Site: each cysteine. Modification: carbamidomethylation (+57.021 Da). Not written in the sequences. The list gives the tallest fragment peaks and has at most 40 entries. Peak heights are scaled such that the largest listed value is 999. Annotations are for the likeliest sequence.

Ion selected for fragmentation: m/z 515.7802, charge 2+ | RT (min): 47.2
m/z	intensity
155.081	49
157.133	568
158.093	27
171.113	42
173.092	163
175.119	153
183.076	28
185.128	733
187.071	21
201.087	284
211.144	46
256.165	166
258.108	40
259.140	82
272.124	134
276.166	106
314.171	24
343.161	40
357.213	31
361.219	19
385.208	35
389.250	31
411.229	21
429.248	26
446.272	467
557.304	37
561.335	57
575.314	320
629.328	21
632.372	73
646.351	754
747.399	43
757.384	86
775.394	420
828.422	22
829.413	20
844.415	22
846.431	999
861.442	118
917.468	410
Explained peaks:
175.119: y1 +R
276.166: y2 +T
389.250: y3 +I
446.272: y4 +G
575.314: y5 +E
646.351: y6 +A
775.394: y7 +E
846.431: y8 +A
917.468: y9 +A
185.128: b2 +LA
256.165: b3 +A
385.208: b4 +E
158.093: y1-NH3
259.140: y2-NH3
429.248: y4-NH3
557.304: y5-H2O
629.328: y6-NH3
757.384: y7-H2O
828.422: y8-H2O
157.133: a2
357.213: a4
171.113: int(GI)
173.092: int(AE-CO)
183.076: int(AE-H2O)
187.071: int(EG)
201.087: int(AE)
258.108: int(AEG)
272.124: int(AAE)
343.161: int(AAEA)
Putative peptide: LAAEAEGITR - 0.99
Modified residues: none
Chemical formula: C43H75N13O16
Monoisotopic mass: 1029.5455 Da
Error: +0.4 ppm
Explained intensity: 93%
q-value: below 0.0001
From protein: Xanthine dehydrogenase family protein, medium subunit (SPOA0412, Q5LKG9)
Location: 15-24
Taxon: Ruegeria pomeroyi

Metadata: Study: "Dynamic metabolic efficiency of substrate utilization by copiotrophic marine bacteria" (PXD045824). The study's record names Alteromonas macleodii and Ruegeria pomeroyi DSS-3. Sample conditions: strain: DSS-3; material: cells; medium: glucose + acetate. The peptides result from digestion with trypsin. The experiment used Orbitrap Fusion as its mass spectrometer.